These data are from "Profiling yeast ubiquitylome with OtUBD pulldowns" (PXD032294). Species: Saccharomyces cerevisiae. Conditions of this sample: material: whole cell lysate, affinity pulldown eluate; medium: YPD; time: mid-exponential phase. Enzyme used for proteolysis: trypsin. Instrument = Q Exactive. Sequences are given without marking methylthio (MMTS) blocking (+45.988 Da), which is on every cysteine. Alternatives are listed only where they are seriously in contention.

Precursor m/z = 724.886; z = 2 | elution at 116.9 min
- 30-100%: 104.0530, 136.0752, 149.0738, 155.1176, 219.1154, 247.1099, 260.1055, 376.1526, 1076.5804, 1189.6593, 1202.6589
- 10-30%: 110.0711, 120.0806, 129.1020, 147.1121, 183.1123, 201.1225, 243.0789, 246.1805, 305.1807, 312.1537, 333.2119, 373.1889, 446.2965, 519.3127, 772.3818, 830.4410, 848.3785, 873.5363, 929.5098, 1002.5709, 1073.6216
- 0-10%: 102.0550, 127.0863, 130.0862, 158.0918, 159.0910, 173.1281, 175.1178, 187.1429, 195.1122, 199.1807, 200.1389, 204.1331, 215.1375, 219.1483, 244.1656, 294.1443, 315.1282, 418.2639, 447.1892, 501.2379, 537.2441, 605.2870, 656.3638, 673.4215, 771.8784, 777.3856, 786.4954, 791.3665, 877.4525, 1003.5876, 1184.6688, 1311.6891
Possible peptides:
1. M[+15.9949]VEAESLNLLSVK	99%
Monoisotopic mass: 1447.7592 Da
Bonds covered: 9 of 12
Protein: Transcription elongation factor SPT6 (SPT6, P23615)
Location: 644-656
Observed mass: 1447.757 Da
Peak assignments:
- 219.1154: a2
- 104.0530: M immonium
- 1202.6589: y11
- 247.1099: b2
- 376.1526: b3
- 1073.6216: y10
- 333.2119: y3
- 873.5363: y8
- 147.1121: y1
- 1002.5709: y9
- 129.1020: y1-H2O
- 183.1123: b2-CH4SO
- 446.2965: y4
- 312.1537: b3-CH4SO
- 246.1805: y2
- 130.0862: y1-NH3
- 102.0550: E immonium
- 673.4215: y6
- 447.1892: b4